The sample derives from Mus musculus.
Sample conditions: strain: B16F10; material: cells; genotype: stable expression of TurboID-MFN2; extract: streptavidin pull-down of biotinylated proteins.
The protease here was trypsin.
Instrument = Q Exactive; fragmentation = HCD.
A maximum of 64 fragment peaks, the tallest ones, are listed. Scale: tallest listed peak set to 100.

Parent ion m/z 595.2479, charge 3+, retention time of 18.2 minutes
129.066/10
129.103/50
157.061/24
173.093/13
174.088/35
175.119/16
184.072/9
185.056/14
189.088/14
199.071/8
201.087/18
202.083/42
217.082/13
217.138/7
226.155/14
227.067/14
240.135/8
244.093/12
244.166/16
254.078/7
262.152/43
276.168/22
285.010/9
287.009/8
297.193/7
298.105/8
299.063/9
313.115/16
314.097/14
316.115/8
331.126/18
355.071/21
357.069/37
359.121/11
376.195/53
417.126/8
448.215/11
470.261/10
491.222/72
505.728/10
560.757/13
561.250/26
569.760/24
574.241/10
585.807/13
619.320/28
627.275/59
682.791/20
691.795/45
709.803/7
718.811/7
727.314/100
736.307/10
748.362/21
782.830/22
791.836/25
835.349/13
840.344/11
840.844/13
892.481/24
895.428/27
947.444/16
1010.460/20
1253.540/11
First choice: NSEAEDQDFEKN[+0.9840]NSR
Match confidence: medium
Other candidates: NSEAEDQDFEKNN[+0.9840]SR - very low
Too few site-determining ions to place the modification firmly.
Protein's organism: Mus musculus
Peak labels (best match): 727.31 = y12(2+), 491.22 = y4, 627.28 = y10(2+), 376.20 = y3, 691.80 = y11(2+), 262.15 = y2, 202.08 = b2, 174.09 = a2, 619.32 = y5, 895.43 = y7, 561.25 = y9-17(2+), 791.84 = y13(2+), 569.76 = y9(2+), 782.83 = y13-18(2+), 748.36 = y6, 1010.46 = y8, 682.79 = y11-18(2+), 331.13 = b3, 201.09 = internal EA, 175.12 = y1, 313.12 = b3-18, 189.09 = internal SE-28, 185.06 = b2-17, 314.10 = b3-17, 217.08 = internal SE, 835.35 = y14(2+), 560.76 = y9-18(2+), 173.09 = internal EA-28, 244.09 = internal DQ, 448.22 = y7(2+), 1253.54 = y10, 359.12 = internal DQD, 505.73 = y8(2+), 184.07 = b2-18, 298.11 = internal AED-18, 199.07 = internal SE-18, 316.12 = internal AED